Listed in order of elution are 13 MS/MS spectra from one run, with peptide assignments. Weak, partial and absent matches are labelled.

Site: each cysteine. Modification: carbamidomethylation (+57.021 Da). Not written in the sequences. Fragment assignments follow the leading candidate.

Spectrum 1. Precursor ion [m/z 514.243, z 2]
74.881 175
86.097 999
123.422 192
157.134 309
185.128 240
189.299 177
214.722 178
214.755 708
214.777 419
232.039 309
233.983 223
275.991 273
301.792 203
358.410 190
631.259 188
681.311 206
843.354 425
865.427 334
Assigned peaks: nothing assigned
Best candidate: unidentified

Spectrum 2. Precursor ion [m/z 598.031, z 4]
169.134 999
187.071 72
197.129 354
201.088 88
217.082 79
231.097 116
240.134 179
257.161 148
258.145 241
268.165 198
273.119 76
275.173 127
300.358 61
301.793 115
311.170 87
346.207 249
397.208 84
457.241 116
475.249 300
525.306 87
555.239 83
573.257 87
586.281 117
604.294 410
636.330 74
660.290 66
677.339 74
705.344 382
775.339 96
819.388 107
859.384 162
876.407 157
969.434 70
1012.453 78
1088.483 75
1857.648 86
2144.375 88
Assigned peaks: nothing assigned
Best candidate: unknown

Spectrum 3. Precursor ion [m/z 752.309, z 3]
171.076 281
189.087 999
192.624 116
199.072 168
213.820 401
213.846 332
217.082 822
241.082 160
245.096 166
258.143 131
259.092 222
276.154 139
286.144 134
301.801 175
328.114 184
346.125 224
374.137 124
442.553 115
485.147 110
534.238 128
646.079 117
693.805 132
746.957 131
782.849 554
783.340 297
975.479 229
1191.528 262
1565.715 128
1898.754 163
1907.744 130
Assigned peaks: y2 = 276.154 | y4 = 534.238 | y8 = 975.479 | y10 = 1191.528 | y13(2+) = 782.849 | b2 = 217.082 | b3 = 346.125 | y2-H2O = 258.143 | b2-H2O = 199.072 | b3-H2O = 328.114 | a2 = 189.087 | internal EE-H2O = 241.082 | internal PM(ox) = 245.096 | internal EE = 259.092 | internal EPM(ox) = 374.137
Best candidate: SEESEEPM(ox)ETDQNAKEEEK, probability 90%
PTMs: oxidation on M8; Theoretical neutral mass: 2253.9067 Da; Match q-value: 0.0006; Protein match: Heat shock 70 kDa protein 4 (Hspa4, Q61316); Residues: 503-521

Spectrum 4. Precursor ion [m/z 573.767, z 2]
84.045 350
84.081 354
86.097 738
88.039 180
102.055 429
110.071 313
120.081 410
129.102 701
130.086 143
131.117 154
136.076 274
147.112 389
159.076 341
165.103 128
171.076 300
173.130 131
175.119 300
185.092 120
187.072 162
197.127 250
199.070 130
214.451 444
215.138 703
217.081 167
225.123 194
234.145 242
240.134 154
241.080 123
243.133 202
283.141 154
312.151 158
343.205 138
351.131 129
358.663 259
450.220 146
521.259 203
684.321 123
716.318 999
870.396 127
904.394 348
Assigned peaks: nothing assigned
Best candidate: unidentified

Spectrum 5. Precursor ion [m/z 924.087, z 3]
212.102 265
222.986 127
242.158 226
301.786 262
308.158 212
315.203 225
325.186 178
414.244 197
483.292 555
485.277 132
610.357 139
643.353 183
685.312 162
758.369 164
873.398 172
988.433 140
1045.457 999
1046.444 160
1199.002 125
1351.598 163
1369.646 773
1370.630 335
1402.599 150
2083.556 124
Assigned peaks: nothing assigned
Best candidate: unknown

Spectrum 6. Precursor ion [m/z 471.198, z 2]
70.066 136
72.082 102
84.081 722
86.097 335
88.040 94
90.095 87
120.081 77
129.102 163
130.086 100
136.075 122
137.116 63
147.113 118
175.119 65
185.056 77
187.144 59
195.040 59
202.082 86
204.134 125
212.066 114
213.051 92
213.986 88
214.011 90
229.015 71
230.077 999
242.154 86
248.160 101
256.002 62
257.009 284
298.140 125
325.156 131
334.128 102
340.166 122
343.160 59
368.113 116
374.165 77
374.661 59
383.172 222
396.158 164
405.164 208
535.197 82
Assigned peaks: nothing assigned
Best candidate: unidentified

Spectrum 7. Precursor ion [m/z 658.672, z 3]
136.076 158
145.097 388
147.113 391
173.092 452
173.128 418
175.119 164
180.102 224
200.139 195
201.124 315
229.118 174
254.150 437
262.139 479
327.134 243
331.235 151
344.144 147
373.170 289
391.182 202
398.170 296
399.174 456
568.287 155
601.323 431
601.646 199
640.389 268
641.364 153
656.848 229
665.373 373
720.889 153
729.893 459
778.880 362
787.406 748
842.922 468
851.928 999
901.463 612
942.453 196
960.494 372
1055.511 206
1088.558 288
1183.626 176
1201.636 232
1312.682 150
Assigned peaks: y1 = 147.113 | y4 = 601.323 | y5 = 787.406 | y9 = 1183.626 | b2 = 200.139 | y10-H2O = 1312.682 | y10-H2O(2+) = 656.848 | y12-H2O(2+) = 778.880 | immonium Y = 136.076
Best candidate: AKSLDEFLADPWKYYK, probability 35%; or MNLQTGVNEVKLQQEDK, probability 10%
Different peptides fit this precursor.

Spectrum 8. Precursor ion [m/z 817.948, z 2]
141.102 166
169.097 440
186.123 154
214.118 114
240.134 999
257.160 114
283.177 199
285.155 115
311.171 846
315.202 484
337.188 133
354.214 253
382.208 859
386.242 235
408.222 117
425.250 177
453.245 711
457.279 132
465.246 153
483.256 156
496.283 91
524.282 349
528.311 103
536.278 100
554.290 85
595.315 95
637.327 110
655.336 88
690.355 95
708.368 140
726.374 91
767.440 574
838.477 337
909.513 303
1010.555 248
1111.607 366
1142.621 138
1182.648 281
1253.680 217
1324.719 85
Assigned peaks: nothing assigned
Best candidate: unknown

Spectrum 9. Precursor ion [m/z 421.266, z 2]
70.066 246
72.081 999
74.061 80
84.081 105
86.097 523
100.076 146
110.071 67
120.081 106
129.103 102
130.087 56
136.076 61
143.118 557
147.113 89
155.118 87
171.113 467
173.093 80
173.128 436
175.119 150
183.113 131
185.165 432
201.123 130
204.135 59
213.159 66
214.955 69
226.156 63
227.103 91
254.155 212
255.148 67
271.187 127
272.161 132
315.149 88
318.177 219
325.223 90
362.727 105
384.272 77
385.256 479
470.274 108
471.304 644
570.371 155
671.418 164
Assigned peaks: nothing assigned
Best candidate: unassigned

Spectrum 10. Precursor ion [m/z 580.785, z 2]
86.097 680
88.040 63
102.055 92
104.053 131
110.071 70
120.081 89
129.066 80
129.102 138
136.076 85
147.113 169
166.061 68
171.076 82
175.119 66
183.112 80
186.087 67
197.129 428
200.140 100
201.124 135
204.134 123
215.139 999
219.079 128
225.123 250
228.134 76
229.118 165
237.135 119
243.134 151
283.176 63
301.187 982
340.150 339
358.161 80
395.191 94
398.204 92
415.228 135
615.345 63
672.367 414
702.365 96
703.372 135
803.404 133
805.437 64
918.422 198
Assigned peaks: y1 = 147.113 | y2 = 204.134 | y3 = 301.187 | y4 = 415.228 | y6 = 615.345 | y7 = 672.367 | y8 = 803.404 | b2 = 243.134 | b3 = 358.161 | y1-H2O = 129.102 | y3-H2O = 283.176 | y4-NH3 = 398.204 | b2-H2O = 225.123 | b3-H2O = 340.150 | a1 = 102.055 | a2 = 215.139 | internal SL-H2O = 183.112 | internal LN-CO = 200.140 | internal SL = 201.124 | internal LN = 228.134 | internal ID = 229.118 | immonium L/I = 86.097 | immonium D = 88.040 | immonium M = 104.053
Best candidate: EIDMGSLNPGK, probability 99%
PTMs: none; Theoretical neutral mass: 1159.5543 Da; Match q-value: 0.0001

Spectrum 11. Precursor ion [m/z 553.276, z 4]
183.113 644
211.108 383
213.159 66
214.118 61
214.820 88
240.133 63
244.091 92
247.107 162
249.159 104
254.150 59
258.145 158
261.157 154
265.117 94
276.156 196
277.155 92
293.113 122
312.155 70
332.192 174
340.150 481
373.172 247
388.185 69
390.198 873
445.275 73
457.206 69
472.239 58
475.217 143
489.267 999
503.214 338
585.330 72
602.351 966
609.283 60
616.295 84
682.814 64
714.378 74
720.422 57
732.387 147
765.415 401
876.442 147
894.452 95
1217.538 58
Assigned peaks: nothing assigned
Best candidate: no peptide assigned

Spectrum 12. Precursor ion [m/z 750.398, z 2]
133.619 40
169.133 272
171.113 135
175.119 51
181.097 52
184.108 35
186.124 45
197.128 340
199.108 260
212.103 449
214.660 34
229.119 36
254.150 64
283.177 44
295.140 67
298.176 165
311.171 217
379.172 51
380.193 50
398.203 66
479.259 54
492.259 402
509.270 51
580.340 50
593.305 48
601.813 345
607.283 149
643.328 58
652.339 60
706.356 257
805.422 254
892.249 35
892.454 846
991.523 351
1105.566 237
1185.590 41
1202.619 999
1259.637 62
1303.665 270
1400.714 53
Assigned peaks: y1 = 175.119 | y9 = 1202.619 | y9(2+) = 601.813 | y10 = 1303.665 | y10(2+) = 652.339 | y11 = 1400.714 | b2 = 197.128 | b3 = 298.176 | y9-NH3 = 1185.590 | y9-NH3(2+) = 593.305 | y10-H2O(2+) = 643.328 | a2 = 169.133
Best candidate: VPTREQEVRETR, probability 25%

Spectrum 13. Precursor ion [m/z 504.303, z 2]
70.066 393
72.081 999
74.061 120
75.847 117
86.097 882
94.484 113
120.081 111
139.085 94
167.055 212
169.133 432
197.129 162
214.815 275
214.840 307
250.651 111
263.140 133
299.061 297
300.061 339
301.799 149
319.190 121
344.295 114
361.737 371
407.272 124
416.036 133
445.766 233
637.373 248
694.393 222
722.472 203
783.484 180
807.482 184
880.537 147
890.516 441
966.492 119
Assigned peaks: nothing assigned
Best candidate: no confident match

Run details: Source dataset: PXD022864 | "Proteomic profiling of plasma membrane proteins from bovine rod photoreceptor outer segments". The study covers Bos taurus and Mus musculus. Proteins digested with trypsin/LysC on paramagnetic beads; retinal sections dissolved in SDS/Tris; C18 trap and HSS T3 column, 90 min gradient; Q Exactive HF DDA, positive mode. Sample conditions: material: retina serial section; section number: 6. The sample was digested using trypsin. Spectra were recorded on Q Exactive HF using HCD fragmentation.